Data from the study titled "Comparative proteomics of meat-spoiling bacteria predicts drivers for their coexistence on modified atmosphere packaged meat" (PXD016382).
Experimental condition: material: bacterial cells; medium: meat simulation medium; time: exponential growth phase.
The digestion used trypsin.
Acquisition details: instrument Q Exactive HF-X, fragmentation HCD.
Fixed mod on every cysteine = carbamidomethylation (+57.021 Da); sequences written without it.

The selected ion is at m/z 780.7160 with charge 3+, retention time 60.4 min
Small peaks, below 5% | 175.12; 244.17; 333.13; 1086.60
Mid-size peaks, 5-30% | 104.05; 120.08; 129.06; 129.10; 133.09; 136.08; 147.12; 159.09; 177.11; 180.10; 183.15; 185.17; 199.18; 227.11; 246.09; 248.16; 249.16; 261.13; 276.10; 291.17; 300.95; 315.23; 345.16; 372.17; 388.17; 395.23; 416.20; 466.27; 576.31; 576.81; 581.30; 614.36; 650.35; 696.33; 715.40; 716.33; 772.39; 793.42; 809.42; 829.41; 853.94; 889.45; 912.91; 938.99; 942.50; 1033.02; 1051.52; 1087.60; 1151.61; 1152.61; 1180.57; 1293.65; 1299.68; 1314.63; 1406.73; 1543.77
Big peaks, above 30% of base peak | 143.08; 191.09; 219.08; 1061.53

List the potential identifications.
SMGGMVAYHLLENQLDDAFTK (very high, 99%)

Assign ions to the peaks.
104.05 imm M | 120.08 imm F | 129.10 y1-H2O | 136.08 imm Y | 147.12 y1 | 191.09 a2 | 219.08 b2 | 246.09 internal MGG | 248.16 y2 | 276.10 b3 | 333.13 b4 | 345.16 internal GGMV | 372.17 internal AYH | 395.23 y3 | 466.27 y4 | 581.30 y5 | 696.33 y6 | 772.39 y13²⁺ | 809.42 y7 | 853.94 y14²⁺ | 889.45 y15²⁺ | 938.99 y16²⁺ | 1033.02 y18²⁺ | 1051.52 y9 | 1061.53 y19²⁺ | 1180.57 y10 | 1293.65 y11 | 1406.73 y12

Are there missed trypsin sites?
The peptide contains none.